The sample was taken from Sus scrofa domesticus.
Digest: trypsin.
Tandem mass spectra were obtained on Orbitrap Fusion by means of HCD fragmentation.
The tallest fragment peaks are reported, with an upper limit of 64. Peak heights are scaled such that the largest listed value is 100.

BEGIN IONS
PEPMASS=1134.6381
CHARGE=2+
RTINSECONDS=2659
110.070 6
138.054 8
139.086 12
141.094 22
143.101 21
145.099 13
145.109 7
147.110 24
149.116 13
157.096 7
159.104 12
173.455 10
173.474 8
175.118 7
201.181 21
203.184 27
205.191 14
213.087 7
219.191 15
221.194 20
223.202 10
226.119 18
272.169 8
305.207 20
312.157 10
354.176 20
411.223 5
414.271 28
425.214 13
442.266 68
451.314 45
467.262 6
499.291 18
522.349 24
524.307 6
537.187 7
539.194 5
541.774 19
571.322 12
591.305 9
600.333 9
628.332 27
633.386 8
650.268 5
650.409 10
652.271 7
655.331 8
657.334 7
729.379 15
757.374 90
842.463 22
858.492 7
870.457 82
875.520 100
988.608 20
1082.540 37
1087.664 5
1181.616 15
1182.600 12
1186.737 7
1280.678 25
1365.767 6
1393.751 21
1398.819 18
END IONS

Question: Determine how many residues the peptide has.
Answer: 15 residues.

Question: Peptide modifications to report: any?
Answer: Yes, the peptide has an iTRAQ 8-plex tag on the N-terminus and an iTRAQ 8-plex tag on K15.

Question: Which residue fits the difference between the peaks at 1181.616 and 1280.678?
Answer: For a gap of 99.062, the match is valine (V), with residue mass 99.068.

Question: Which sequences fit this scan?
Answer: [iTRAQ8plex]-HGEEIPDVVLPQQAK[iTRAQ8plex]
ID confidence: firm

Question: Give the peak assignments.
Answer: immonium H (110.070); PD internal (213.087); PQ internal (226.119); PQQ internal (354.176); PDVV internal (411.223); a1 (414.271); PQQA internal (425.214); b1 (442.266); y1 (451.314); LPQQ internal (467.262); b2 (499.291); y2 (522.349); PDVVL internal (524.307); b7^2 (541.774); b8^2 (591.305); a3 (600.333); b3 (628.332); y3-NH3 (633.386); y3 (650.409); a4 (729.379); b4 (757.374); a5 (842.463); y5-NH3 (858.492); b5 (870.457); y5 (875.520); y6 (988.608); b7 (1082.540); y7 (1087.664); b8 (1181.616); y8 (1186.737); b9 (1280.678); a10 (1365.767); b10 (1393.751); y10 (1398.819)

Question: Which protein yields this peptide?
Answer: Myomesin 2 (MYOM2, A0A8D1E6J6), residues 1460 to 1474 (other genes whose proteins hold it: 1).